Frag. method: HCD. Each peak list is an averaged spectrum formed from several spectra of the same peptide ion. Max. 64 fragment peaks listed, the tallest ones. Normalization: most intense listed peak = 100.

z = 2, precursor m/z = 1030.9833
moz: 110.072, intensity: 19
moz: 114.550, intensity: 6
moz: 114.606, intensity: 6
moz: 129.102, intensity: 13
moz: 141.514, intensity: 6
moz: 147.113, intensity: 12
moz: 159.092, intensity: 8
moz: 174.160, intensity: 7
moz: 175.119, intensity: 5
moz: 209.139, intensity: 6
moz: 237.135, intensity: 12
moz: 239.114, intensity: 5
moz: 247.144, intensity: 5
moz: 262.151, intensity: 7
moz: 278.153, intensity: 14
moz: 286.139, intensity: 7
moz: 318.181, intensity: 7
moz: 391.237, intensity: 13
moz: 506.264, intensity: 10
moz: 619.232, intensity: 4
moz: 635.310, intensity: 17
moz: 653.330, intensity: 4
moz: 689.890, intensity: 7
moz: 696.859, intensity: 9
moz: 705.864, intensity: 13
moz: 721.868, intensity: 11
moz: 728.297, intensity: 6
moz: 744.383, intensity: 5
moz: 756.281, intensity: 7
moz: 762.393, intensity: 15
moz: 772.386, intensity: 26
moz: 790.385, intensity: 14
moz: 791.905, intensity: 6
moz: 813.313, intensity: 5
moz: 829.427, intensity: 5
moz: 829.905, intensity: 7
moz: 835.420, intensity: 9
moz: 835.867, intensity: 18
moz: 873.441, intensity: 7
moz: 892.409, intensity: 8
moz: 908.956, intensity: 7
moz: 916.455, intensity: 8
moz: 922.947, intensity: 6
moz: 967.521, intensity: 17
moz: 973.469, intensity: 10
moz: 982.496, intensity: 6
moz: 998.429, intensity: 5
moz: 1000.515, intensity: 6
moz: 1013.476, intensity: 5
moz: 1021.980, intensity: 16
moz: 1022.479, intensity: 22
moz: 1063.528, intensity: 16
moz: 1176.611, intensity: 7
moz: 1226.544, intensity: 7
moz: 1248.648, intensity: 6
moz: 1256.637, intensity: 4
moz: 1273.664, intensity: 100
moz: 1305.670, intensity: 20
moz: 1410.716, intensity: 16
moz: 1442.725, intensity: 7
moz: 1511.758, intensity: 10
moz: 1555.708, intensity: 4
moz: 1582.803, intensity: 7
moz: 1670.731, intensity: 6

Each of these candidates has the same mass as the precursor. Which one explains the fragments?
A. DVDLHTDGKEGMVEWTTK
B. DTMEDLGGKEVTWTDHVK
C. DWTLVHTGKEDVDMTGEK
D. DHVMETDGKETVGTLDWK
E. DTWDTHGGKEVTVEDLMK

E, that is, DTWDTHGGKEVTVEDLMK.

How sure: 0.99
Fragment ions: 772.386 = y14(2+) | 1022.479 = parent-17(2+) | 1305.670 = y12 | 110.072 = immonium H | 835.867 = b15(2+) | 635.310 = y5 | 1063.528 = y9 | 1021.980 = parent-18(2+) | 278.153 = y2 | 129.102 = y1-18 | 391.237 = y3 | 147.113 = y1 | 721.868 = y13(2+) | 506.264 = y4 | 973.469 = y17(2+) | 835.420 = y7 | 159.092 = immonium W | 892.409 = b16(2+) | 1226.544 = b11 | 829.905 = y15(2+) | 1442.725 = y13 | 1248.648 = y11 | 1670.731 = b15 | 922.947 = y16(2+) | 813.313 = b7 | 239.114 = int. TH | 998.429 = b9 | 653.330 = y12(2+) | 1555.708 = b14 | 619.232 = b5